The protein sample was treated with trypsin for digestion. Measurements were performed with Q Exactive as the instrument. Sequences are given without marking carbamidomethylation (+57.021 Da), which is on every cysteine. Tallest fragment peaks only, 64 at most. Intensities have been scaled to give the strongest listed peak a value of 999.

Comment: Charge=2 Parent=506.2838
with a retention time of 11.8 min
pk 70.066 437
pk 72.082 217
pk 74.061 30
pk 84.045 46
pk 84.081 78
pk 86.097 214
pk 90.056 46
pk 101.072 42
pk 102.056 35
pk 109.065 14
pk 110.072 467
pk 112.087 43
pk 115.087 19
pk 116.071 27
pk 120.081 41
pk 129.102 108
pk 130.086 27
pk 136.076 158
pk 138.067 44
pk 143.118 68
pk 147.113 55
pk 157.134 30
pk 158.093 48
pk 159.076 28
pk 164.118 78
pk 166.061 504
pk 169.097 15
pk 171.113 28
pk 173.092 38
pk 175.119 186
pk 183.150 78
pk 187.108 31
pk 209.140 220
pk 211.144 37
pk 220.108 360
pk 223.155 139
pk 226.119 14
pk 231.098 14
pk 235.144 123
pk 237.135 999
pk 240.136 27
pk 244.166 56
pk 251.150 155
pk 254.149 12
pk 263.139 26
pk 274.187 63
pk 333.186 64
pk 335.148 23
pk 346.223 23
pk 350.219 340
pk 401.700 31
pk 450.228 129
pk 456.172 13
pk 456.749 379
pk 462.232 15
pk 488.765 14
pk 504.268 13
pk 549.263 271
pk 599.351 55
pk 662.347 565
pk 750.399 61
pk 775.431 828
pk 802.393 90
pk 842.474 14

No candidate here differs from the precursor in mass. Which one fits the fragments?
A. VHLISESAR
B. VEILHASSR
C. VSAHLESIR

The answer is A.

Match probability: 99%
Peak identities:
- 72.082: imm(V)
- 84.045: imm(E-H2O)
- 86.097: imm(L/I)
- 102.056: imm(E)
- 110.072: imm(H)
- 112.087: imm(R-NH3)
- 158.093: y1-NH3
- 159.076: internal-SA
- 175.119: y1
- 209.140: a2
- 223.155: internal-HL-CO
- 237.135: b2
- 251.150: internal-HL
- 333.186: y3
- 350.219: b3
- 456.749: y8 2+
- 462.232: y4
- 549.263: y5
- 662.347: y6
- 775.431: y7